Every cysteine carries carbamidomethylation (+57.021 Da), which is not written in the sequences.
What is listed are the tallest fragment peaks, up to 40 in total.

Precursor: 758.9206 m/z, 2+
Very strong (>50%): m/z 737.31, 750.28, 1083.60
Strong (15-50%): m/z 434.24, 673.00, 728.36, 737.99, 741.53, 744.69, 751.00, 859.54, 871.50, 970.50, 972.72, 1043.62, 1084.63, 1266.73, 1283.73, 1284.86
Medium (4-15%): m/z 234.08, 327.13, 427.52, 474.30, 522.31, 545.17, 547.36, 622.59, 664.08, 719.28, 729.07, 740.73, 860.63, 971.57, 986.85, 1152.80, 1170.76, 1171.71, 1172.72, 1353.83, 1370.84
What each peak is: y2 = 234.08 | y4 = 434.24 | y5 = 547.36 | y8 = 859.54 | y9 = 972.72 | y10 = 1043.62 | y10^2+ = 522.31 | y11 = 1172.72 | y12^2+ = 622.59 | y13^2+ = 673.00 | b4 = 474.30 | b5 = 545.17 | b8 = 871.50 | b9 = 970.50 | b10 = 1083.60 | b11 = 1170.76 | b12 = 1283.73 | b13 = 1370.84 | y13-H2O^2+ = 664.08 | b3-H2O = 327.13 | b11-H2O = 1152.80 | b12-NH3 = 1266.73 | b13-NH3 = 1353.83 | parent-H2O^2+ = 750.28 | y8 M+1 = 860.63 | b9 M+1 = 971.57 | b10 M+1 = 1084.63 | b11 M+1 = 1171.71 | b12 M+1 = 1284.86
First choice: [Carbamyl]-ETAEALGRVISISK (confidence 90%)
Molecular formula: C64H113N19O23
Mass error: +0.6 ppm
Bond coverage: 12 of 13
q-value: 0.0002
Species: Bacillus subtilis
Neutral mass: 1515.827 Da
Order taken from the database: G7-R8

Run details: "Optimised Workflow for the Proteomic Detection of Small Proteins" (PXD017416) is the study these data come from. The sample was taken from Bacillus subtilis subsp. subtilis str. 168. Experimental condition: strain: 168 trp+; material: cells; extract: Lys-C digest; method: LTQ Orbitrap Elite, CID. Dissociation method: CID. Fragment masses are of low resolution, good to about 0.5 m/z.